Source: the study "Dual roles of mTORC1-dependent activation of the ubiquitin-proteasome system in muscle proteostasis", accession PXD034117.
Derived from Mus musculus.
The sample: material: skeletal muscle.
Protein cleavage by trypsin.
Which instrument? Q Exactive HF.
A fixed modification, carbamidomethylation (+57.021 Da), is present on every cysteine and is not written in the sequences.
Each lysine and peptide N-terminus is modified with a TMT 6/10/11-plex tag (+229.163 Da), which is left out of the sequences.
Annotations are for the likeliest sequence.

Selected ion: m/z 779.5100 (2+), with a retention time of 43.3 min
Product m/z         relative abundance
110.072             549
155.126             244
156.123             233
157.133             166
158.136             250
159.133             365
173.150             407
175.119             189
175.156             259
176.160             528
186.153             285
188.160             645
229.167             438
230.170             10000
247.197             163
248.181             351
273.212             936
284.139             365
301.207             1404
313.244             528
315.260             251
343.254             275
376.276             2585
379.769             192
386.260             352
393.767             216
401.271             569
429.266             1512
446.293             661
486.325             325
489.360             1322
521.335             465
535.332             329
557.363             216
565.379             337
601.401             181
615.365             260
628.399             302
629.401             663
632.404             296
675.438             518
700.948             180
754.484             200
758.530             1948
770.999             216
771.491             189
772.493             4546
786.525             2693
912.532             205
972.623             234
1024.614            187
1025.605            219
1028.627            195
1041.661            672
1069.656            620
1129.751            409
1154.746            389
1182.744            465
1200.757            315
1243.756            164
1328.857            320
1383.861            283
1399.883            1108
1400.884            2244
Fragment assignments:
230.170 → whole tag
273.212 → a1
284.139 → int(PW)
301.207 → b1
376.276 → y1
401.271 → a2
429.266 → b2
486.325 → int(QK)
489.360 → y2
535.332 → b5++
565.379 → y5++
675.438 → y3
754.484 → y4-H2O
758.530 → a3
770.999 → p-NH3++
772.493 → y4
786.525 → b3
1041.661 → a5
1069.656 → b5
1129.751 → y5
1154.746 → a6
1182.744 → b6
ID: AQKPWLK
ID confidence: 99%
PTMs: only the fixed ones | Molecular formula: C66[13C]12H127N14[15N]3O15 | Calculated mass: 1557.0011 Da | Precursor error: +2.8 ppm | Explained intensity: 67% | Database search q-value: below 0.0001 | Neutral mass: 1557.005 Da | Order not shown by the fragments: none